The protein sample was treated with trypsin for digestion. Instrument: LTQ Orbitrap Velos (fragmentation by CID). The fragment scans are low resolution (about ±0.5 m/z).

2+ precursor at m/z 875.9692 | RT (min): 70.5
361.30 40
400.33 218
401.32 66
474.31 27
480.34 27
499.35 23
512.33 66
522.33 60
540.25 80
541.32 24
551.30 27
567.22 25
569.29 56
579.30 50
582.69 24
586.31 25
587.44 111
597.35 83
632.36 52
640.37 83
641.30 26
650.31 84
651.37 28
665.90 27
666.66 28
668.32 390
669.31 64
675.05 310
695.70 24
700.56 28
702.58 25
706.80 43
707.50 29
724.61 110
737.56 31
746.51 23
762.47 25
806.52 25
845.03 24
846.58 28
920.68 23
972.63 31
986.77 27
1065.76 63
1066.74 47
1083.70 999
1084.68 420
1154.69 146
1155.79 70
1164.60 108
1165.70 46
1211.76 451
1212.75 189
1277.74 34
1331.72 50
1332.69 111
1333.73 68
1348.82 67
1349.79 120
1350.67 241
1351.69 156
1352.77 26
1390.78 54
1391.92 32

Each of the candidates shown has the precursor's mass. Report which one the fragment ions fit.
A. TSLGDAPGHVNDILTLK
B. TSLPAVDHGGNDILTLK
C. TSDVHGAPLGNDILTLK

Result: C, TSDVHGAPLGNDILTLK. Matched ions (b and y): 10 for A, 13 for B and 20 for C.

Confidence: firm, 99%
Fragment matches:
361.30: y3
474.31: y4
512.33: a5
522.33: b5-H2O
540.25: b5
541.32: b5 M+1
569.29: a6
579.30: b6-H2O
587.44: y5
597.35: b6
640.37: a7
650.31: b7-H2O
668.32: b7
669.31: b7 M+1
675.05: y13^2
702.58: y6
724.61: y14^2
986.77: y9
1065.76: y10-H2O
1083.70: y10
1084.68: y10 M+1
1154.69: y11
1155.79: y11 M+1
1164.60: b12
1165.70: b12 M+1
1211.76: y12
1212.75: y12 M+1
1277.74: b13
1331.72: y13-NH3
1348.82: y13
1390.78: b14
1391.92: b14 M+1